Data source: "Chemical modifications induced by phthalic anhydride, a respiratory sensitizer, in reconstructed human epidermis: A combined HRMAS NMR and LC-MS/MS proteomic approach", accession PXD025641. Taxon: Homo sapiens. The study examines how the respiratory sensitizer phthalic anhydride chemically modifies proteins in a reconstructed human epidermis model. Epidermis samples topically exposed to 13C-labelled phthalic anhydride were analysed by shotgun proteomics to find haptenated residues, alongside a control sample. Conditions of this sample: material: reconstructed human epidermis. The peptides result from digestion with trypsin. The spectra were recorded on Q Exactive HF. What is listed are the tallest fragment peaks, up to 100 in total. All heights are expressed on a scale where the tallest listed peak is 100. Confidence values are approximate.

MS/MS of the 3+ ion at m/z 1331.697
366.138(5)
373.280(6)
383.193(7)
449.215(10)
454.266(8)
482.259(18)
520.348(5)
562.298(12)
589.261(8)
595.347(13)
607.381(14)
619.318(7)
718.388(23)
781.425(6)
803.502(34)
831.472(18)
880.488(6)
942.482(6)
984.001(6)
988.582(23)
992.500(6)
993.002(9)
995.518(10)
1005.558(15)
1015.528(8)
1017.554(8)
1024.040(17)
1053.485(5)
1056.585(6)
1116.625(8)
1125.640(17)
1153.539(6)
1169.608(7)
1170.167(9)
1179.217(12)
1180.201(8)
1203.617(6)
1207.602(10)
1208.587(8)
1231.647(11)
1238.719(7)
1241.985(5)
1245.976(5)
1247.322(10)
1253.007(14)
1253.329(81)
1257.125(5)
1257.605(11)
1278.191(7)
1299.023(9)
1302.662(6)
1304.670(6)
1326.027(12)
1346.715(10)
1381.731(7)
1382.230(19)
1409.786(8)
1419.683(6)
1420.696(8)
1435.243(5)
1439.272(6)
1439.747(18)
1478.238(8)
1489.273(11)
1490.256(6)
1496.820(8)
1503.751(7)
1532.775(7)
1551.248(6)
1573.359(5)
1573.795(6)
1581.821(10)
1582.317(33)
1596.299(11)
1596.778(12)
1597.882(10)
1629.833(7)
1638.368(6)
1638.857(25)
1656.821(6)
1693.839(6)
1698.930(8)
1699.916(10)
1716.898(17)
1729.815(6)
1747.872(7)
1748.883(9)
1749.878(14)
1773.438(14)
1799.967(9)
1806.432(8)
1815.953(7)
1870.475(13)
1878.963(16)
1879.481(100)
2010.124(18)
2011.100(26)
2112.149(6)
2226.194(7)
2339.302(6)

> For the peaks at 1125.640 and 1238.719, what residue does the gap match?
Gap of 113.079 observed, consistent with residue mass 113.084 for leucine or isoleucine (L/I).

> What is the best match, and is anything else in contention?
1. VHPDLGVIWVDAHTDINTPLTTTSGNLHGQPVSFLLK - 99%

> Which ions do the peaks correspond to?
373.28 [y3], 383.19 [internal PDLG], 449.22 [b4], 482.26 [internal PDLGV], 520.35 [y4], 562.30 [b5], 595.35 [internal PDLGVI], 607.38 [y5], 619.32 [b6], 718.39 [b7], 803.50 [y7], 831.47 [b8], 984.00 [b18-NH3(2+)], 988.58 [y9], 992.50 [b18(2+)], 993.00 [b18(2+) 13C], 1005.56 [y19(2+)], 1017.55 [b9], 1116.63 [b10], 1125.64 [y10], 1231.65 [b11], 1238.72 [y11], 1326.03 [p-NH3(3+)], 1381.73 [y26(2+)], 1382.23 [y26(2+) 13C], 1409.79 [y13], 1439.75 [b13], 1496.82 [y14], 1581.82 [y29(2+)], 1582.32 [y29(2+) 13C], 1597.88 [y15], 1629.83 [y30-NH3(2+)], 1638.37 [y30(2+)], 1693.84 [b32(2+)], 1698.93 [y16], 1799.97 [y17], 1870.48 [y35-NH3(2+)], 1878.96 [y35(2+)], 2010.12 [y19]